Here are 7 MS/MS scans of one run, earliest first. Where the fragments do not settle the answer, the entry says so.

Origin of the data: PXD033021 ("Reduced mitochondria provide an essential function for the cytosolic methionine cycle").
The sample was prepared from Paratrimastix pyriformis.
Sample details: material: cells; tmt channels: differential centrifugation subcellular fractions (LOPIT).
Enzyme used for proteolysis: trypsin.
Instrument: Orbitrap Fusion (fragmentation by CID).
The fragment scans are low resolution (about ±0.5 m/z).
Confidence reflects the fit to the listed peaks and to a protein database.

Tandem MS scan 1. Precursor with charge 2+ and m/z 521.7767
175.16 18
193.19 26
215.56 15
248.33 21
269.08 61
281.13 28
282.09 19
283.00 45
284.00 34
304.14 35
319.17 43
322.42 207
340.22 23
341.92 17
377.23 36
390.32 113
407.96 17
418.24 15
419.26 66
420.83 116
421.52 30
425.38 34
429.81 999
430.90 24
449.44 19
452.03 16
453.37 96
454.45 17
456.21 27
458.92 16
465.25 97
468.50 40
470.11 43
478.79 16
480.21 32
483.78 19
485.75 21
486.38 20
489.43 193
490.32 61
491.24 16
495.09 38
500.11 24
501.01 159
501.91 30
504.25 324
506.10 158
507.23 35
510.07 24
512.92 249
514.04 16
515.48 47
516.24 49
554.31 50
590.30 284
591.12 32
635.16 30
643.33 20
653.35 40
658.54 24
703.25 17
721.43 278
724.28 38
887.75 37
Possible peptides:
1) LAHMTVASGR, 0.99
Ion assignments:
175.16 18 ?
193.19 26 ?
215.56 15 ?
248.33 21 ?
269.08 61 ?
281.13 28 ?
282.09 19 ?
283.00 45 ?
284.00 34 ?
304.14 35 b3-H2O
319.17 43 y3
322.42 207 b3
340.22 23 ?
341.92 17 ?
377.23 36 ?
390.32 113 y4
407.96 17 ?
418.24 15 ?
419.26 66 ?
420.83 116 y8-H2O 2+
421.52 30 ?
425.38 34 a4
429.81 999 y8 2+
430.90 24 ?
449.44 19 ?
452.03 16 ?
453.37 96 b4
454.45 17 b4 isotope
456.21 27 ?
458.92 16 ?
465.25 97 y9 2+
468.50 40 ?
470.11 43 ?
478.79 16 ?
480.21 32 ?
483.78 19 ?
485.75 21 ?
486.38 20 ?
489.43 193 y5
490.32 61 y5 isotope
491.24 16 ?
495.09 38 ?
500.11 24 ?
501.01 159 ?
501.91 30 ?
504.25 324 ?
506.10 158 ?
507.23 35 ?
510.07 24 ?
512.92 249 prec-H2O 2+
514.04 16 ?
515.48 47 ?
516.24 49 ?
554.31 50 b5
590.30 284 y6
591.12 32 y6 isotope
635.16 30 ?
643.33 20 ?
653.35 40 b6
658.54 24 ?
703.25 17 ?
721.43 278 y7
724.28 38 ?
887.75 37 ?

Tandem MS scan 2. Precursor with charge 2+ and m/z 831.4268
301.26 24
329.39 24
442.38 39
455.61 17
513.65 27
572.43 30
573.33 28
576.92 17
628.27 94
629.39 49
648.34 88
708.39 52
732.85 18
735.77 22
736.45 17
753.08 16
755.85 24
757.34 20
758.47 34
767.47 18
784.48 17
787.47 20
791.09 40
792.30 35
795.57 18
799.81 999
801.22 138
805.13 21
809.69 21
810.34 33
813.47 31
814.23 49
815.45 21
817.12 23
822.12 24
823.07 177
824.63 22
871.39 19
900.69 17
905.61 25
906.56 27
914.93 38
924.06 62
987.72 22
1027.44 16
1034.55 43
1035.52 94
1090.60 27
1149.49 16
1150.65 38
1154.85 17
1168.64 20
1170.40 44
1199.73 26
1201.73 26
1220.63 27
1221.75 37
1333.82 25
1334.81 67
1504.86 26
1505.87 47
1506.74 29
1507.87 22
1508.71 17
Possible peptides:
1) [TMT6plex]-VLADQ[Deamidated]NGGTNWTR, 0.40
2) [TMT6plex]-VLADQN[Deamidated]GGTNWTR, 0.30
3) something else, 0.30
Ion assignments (top candidate):
301.26 24 a1
329.39 24 b1
442.38 39 b2
455.61 17 ?
513.65 27 ?
572.43 30 ?
573.33 28 ?
576.92 17 ?
628.27 94 b4
629.39 49 b4 isotope
648.34 88 ?
708.39 52 ?
732.85 18 ?
735.77 22 ?
736.45 17 ?
753.08 16 ?
755.85 24 ?
757.34 20 b5
758.47 34 ?
767.47 18 ?
784.48 17 ?
787.47 20 ?
791.09 40 ?
792.30 35 ?
795.57 18 ?
799.81 999 ?
801.22 138 ?
805.13 21 ?
809.69 21 ?
810.34 33 ?
813.47 31 ?
814.23 49 ?
815.45 21 ?
817.12 23 ?
822.12 24 ?
823.07 177 ?
824.63 22 ?
871.39 19 b6
900.69 17 ?
905.61 25 ?
906.56 27 ?
914.93 38 ?
924.06 62 ?
987.72 22 ?
1027.44 16 ?
1034.55 43 y9
1035.52 94 ?
1090.60 27 ?
1149.49 16 ?
1150.65 38 ?
1154.85 17 ?
1168.64 20 ?
1170.40 44 ?
1199.73 26 ?
1201.73 26 ?
1220.63 27 y11
1221.75 37 ?
1333.82 25 ?
1334.81 67 ?
1504.86 26 ?
1505.87 47 ?
1506.74 29 ?
1507.87 22 ?
1508.71 17 ?

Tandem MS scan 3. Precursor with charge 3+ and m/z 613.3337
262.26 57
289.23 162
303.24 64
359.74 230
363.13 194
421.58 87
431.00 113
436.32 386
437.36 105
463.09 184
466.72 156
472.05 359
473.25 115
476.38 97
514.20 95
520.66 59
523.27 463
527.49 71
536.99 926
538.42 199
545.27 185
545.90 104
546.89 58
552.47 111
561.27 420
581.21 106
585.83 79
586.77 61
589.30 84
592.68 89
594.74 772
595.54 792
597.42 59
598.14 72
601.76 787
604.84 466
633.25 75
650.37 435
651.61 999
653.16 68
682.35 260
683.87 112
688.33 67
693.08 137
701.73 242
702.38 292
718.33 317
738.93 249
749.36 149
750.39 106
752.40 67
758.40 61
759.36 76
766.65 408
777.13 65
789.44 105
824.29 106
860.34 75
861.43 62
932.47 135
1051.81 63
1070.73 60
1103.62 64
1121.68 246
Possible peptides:
1) [TMT6plex]-VQ[Deamidated]ETATTQVLTFNR, 0.70
2) [TMT6plex]-VQETATTQ[Deamidated]VLTFNR, 0.20
Ion assignments (top candidate):
262.26 57 ?
289.23 162 y2
303.24 64 ?
359.74 230 ?
363.13 194 ?
421.58 87 ?
431.00 113 ?
436.32 386 y3
437.36 105 y3 isotope
463.09 184 ?
466.72 156 ?
472.05 359 ?
473.25 115 ?
476.38 97 ?
514.20 95 ?
520.66 59 ?
523.27 463 ?
527.49 71 ?
536.99 926 ?
538.42 199 ?
545.27 185 b8 2+
545.90 104 ?
546.89 58 ?
552.47 111 ?
561.27 420 ?
581.21 106 ?
585.83 79 b9-H2O 2+
586.77 61 ?
589.30 84 ?
592.68 89 ?
594.74 772 b9 2+
595.54 792 ?
597.42 59 ?
598.14 72 ?
601.76 787 ?
604.84 466 ?
633.25 75 ?
650.37 435 y5
651.61 999 b10 2+
653.16 68 ?
682.35 260 ?
683.87 112 ?
688.33 67 b4
693.08 137 b11-H2O 2+
701.73 242 ?
702.38 292 b11 2+
718.33 317 ?
738.93 249 ?
749.36 149 y6
750.39 106 ?
752.40 67 ?
758.40 61 ?
759.36 76 b5
766.65 408 b12-H2O 2+
777.13 65 ?
789.44 105 ?
824.29 106 ?
860.34 75 ?
861.43 62 ?
932.47 135 ?
1051.81 63 ?
1070.73 60 ?
1103.62 64 ?
1121.68 246 ?

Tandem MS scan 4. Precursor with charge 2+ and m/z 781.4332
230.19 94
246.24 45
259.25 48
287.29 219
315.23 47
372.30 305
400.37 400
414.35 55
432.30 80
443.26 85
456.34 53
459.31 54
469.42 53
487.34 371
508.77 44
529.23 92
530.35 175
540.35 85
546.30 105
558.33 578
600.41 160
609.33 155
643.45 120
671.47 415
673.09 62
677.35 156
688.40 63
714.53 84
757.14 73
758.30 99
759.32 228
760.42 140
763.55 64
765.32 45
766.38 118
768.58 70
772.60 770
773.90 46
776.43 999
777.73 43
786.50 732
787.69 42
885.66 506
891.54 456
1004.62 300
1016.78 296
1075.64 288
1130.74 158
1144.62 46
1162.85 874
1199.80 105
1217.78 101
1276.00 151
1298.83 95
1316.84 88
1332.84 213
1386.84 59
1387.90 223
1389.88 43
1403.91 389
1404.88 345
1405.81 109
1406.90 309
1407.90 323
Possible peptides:
1) [TMT6plex]-GISAIDVMNSVAR, 0.99
Ion assignments:
230.19 94 ?
246.24 45 y2
259.25 48 a1
287.29 219 b1
315.23 47 ?
372.30 305 a2
400.37 400 b2
414.35 55 y4-H2O
432.30 80 y4
443.26 85 ?
456.34 53 ?
459.31 54 a3
469.42 53 b3-H2O
487.34 371 b3
508.77 44 ?
529.23 92 y5-NH3 or y10-H2O 2+
530.35 175 a4
540.35 85 b4-H2O
546.30 105 y5
558.33 578 b4
600.41 160 ?
609.33 155 ?
643.45 120 a5
671.47 415 b5
673.09 62 ?
677.35 156 y6
688.40 63 ?
714.53 84 ?
757.14 73 ?
758.30 99 ?
759.32 228 ?
760.42 140 ?
763.55 64 ?
765.32 45 ?
766.38 118 ?
768.58 70 b6-H2O
772.60 770 prec-H2O 2+
773.90 46 ?
776.43 999 y7
777.73 43 ?
786.50 732 b6
787.69 42 b6 isotope
885.66 506 b7
891.54 456 y8
1004.62 300 y9
1016.78 296 b8
1075.64 288 y10
1130.74 158 b9
1144.62 46 y11-H2O
1162.85 874 y11
1199.80 105 b10-H2O
1217.78 101 b10
1276.00 151 y12
1298.83 95 b11-H2O
1316.84 88 b11
1332.84 213 ?
1386.84 59 ?
1387.90 223 b12
1389.88 43 ?
1403.91 389 ?
1404.88 345 ?
1405.81 109 ?
1406.90 309 ?
1407.90 323 ?

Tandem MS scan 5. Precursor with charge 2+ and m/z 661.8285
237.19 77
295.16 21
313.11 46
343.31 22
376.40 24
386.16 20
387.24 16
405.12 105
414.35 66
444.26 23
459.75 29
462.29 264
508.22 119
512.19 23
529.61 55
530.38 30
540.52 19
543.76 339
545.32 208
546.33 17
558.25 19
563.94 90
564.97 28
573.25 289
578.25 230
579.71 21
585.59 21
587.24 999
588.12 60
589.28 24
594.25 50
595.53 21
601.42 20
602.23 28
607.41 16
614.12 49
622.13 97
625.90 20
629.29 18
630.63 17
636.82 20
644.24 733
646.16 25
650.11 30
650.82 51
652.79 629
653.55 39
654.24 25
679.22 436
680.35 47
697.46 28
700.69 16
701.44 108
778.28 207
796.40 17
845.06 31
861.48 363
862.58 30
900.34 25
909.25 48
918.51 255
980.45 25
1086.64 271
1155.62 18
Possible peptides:
1) [TMT6plex]-IAMVGC[Carbamidomethyl]GPASM, 0.99
Ion assignments:
237.19 77 y2
295.16 21 ?
313.11 46 ?
343.31 22 b1
376.40 24 ?
386.16 20 ?
387.24 16 ?
405.12 105 y4
414.35 66 b2
444.26 23 y5-H2O
459.75 29 ?
462.29 264 y5
508.22 119 ?
512.19 23 ?
529.61 55 ?
530.38 30 ?
540.52 19 ?
543.76 339 ?
545.32 208 b3
546.33 17 b3 isotope
558.25 19 ?
563.94 90 ?
564.97 28 ?
573.25 289 ?
578.25 230 ?
579.71 21 ?
585.59 21 ?
587.24 999 ?
588.12 60 ?
589.28 24 ?
594.25 50 ?
595.53 21 ?
601.42 20 ?
602.23 28 ?
607.41 16 ?
614.12 49 ?
622.13 97 y6
625.90 20 ?
629.29 18 ?
630.63 17 ?
636.82 20 ?
644.24 733 b4
646.16 25 ?
650.11 30 ?
650.82 51 ?
652.79 629 prec-H2O 2+
653.55 39 ?
654.24 25 ?
679.22 436 y7
680.35 47 y7 isotope
697.46 28 ?
700.69 16 ?
701.44 108 b5
778.28 207 y8
796.40 17 ?
845.06 31 ?
861.48 363 b6
862.58 30 b6 isotope
900.34 25 b7-H2O
909.25 48 y9
918.51 255 b7
980.45 25 y10
1086.64 271 b9
1155.62 18 b10-H2O

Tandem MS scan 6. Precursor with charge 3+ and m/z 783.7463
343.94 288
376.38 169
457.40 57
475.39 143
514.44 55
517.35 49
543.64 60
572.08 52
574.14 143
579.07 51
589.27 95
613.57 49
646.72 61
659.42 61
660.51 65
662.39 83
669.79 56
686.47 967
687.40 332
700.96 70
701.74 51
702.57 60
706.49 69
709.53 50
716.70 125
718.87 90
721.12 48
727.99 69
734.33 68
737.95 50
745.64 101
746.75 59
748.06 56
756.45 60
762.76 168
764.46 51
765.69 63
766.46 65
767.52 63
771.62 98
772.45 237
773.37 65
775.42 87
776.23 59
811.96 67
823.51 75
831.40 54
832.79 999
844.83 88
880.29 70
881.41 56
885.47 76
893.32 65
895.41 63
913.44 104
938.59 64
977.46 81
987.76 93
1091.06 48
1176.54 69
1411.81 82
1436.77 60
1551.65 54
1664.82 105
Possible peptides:
1) TMLEVSEEQEFINLPNVK[TMT6plex], 0.90
Ion assignments:
343.94 288 y4 2+
376.38 169 y1
457.40 57 ?
475.39 143 y2
514.44 55 ?
517.35 49 ?
543.64 60 ?
572.08 52 ?
574.14 143 b5
579.07 51 ?
589.27 95 ?
613.57 49 ?
646.72 61 ?
659.42 61 ?
660.51 65 ?
662.39 83 b11 2+
669.79 56 ?
686.47 967 y4
687.40 332 y4 isotope
700.96 70 ?
701.74 51 ?
702.57 60 ?
706.49 69 ?
709.53 50 ?
716.70 125 ?
718.87 90 b12 2+
721.12 48 ?
727.99 69 ?
734.33 68 ?
737.95 50 ?
745.64 101 ?
746.75 59 ?
748.06 56 ?
756.45 60 ?
762.76 168 ?
764.46 51 ?
765.69 63 ?
766.46 65 ?
767.52 63 ?
771.62 98 y11-H2O 2+
772.45 237 b7-H2O
773.37 65 b7-H2O isotope
775.42 87 ?
776.23 59 ?
811.96 67 ?
823.51 75 b14-H2O 2+
831.40 54 ?
832.79 999 b14 2+
844.83 88 y12 2+
880.29 70 ?
881.41 56 ?
885.47 76 ?
893.32 65 ?
895.41 63 ?
913.44 104 y6
938.59 64 ?
977.46 81 ?
987.76 93 b17 2+
1091.06 48 ?
1176.54 69 b10
1411.81 82 ?
1436.77 60 b12
1551.65 54 ?
1664.82 105 ?

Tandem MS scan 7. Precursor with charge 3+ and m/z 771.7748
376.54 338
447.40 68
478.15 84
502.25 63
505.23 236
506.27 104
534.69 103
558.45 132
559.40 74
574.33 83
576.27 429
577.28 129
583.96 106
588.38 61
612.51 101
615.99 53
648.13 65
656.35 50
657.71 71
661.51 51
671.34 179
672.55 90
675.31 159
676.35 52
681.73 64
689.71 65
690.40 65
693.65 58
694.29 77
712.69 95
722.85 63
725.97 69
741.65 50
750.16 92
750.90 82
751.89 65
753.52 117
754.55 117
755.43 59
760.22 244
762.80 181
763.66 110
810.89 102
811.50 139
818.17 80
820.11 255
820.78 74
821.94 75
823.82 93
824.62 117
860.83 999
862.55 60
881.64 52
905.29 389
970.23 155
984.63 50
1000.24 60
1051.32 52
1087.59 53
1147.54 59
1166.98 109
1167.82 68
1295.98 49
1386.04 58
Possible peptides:
1) [TMT6plex]-LSQIPDALVGAEQSVAQ[Deamidated]K[TMT6plex], 0.90
Ion assignments:
376.54 338 y1
447.40 68 ?
478.15 84 ?
502.25 63 ?
505.23 236 y2
506.27 104 y2 isotope
534.69 103 ?
558.45 132 b3
559.40 74 ?
574.33 83 y9 2+
576.27 429 y3
577.28 129 y3 isotope
583.96 106 b9 2+
588.38 61 ?
612.51 101 b10 2+
615.99 53 ?
648.13 65 b11 2+
656.35 50 ?
657.71 71 ?
661.51 51 ?
671.34 179 b4
672.55 90 ?
675.31 159 y4
676.35 52 y4 isotope
681.73 64 ?
689.71 65 ?
690.40 65 ?
693.65 58 ?
694.29 77 ?
712.69 95 b12 2+
722.85 63 ?
725.97 69 ?
741.65 50 ?
750.16 92 ?
750.90 82 ?
751.89 65 ?
753.52 117 ?
754.55 117 ?
755.43 59 ?
760.22 244 ?
762.80 181 ?
763.66 110 ?
810.89 102 b14-H2O 2+
811.50 139 ?
818.17 80 ?
820.11 255 b14 2+
820.78 74 ?
821.94 75 y14 2+
823.82 93 ?
824.62 117 ?
860.83 999 b15-H2O 2+
862.55 60 ?
881.64 52 ?
905.29 389 b16 2+
970.23 155 ?
984.63 50 ?
1000.24 60 ?
1051.32 52 ?
1087.59 53 ?
1147.54 59 y9
1166.98 109 ?
1167.82 68 ?
1295.98 49 ?
1386.04 58 ?